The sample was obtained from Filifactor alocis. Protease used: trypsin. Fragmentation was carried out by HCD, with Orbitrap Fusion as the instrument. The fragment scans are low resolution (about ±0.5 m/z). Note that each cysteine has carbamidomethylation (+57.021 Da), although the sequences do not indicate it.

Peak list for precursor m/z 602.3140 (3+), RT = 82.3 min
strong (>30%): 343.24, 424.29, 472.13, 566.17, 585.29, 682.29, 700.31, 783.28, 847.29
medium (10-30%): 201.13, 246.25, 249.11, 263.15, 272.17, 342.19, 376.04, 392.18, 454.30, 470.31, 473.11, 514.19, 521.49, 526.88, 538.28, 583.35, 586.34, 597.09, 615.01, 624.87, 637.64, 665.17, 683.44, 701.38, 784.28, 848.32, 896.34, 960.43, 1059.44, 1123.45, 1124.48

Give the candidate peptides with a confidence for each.
QLNNLVYLM(+15.99)DIEAPR
Estimated confidence: 0.99

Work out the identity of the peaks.
y2 at 272.17; y3 at 343.24; y7^2 at 424.29; b4 at 470.31; y4 at 472.13; y4+i at 473.11; b5-NH3 at 566.17; b5 at 583.35; y5 at 585.29; y5+i at 586.34; b6 at 682.29; b6+i at 683.44; y6 at 700.31; y6+i at 701.38; y7 at 847.29; y7+i at 848.32; y8 at 960.43; y9 at 1123.45; y9+i at 1124.48